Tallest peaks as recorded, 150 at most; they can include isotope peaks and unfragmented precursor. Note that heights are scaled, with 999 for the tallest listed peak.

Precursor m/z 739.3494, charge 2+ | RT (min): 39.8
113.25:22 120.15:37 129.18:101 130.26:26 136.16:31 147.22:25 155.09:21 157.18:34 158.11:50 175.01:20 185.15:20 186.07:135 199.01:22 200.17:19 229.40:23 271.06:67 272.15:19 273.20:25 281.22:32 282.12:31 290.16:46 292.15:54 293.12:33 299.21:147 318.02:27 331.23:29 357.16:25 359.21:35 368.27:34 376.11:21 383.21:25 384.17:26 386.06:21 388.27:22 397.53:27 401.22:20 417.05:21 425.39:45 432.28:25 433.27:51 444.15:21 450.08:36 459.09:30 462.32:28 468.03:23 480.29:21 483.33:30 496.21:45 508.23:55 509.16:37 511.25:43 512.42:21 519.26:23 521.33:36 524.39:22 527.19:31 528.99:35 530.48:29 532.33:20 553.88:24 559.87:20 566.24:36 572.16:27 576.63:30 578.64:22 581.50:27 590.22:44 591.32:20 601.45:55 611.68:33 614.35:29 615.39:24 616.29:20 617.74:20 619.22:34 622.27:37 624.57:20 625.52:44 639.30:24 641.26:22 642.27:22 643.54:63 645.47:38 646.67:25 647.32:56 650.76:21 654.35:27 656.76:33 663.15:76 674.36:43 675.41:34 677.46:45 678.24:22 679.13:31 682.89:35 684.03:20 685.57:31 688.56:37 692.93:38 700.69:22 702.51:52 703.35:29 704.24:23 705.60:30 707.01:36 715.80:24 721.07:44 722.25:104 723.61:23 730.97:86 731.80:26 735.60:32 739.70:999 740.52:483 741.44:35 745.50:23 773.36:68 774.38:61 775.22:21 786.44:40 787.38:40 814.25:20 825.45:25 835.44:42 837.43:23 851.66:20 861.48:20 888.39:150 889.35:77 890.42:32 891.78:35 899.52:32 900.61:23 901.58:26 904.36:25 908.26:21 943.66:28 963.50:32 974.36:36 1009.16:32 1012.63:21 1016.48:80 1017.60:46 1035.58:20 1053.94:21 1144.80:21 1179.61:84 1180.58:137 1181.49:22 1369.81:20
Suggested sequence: NAIYKDAGYC(+57.02)FR
Chance of being right: 0.99
PTMs: carbamidomethylation on C10
Elemental formula: C66H96N18O19S
Intensity explained: 17%
Cleavages seen: 6 of 11
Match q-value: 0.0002
Neutral mass: 1476.684 Da
Residues the ladder does not order: N1-A2, G8-R12
Labelled peaks: 120.15 is immonium F | 136.16 is immonium Y | 157.18 is y1-H2O+ | 158.11 is a2+ | 186.07 is b2+ | 271.06 is a3+ | 281.22 is b3-H2O+ | 299.21 is b3+ | 462.32 is b4+ | 702.51 is y5+ | 703.35 is y5+ M+1 | 773.36 is y6+ | 888.39 is y7+ | 889.35 is y7+ M+1 | 1016.48 is y8+ | 1017.60 is y8+ M+1 | 1179.61 is y9+

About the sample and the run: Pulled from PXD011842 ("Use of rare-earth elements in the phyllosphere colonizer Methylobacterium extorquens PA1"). In terms of species, the sample is from Methylorubrum extorquens PA1. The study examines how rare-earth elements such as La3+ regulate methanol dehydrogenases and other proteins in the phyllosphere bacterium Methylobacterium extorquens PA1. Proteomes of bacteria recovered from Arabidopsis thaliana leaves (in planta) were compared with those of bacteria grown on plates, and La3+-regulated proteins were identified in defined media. Digestion enzyme: trypsin. Acquisition: HCD on Orbitrap Fusion. Fragment masses are of low resolution, good to about 0.5 m/z.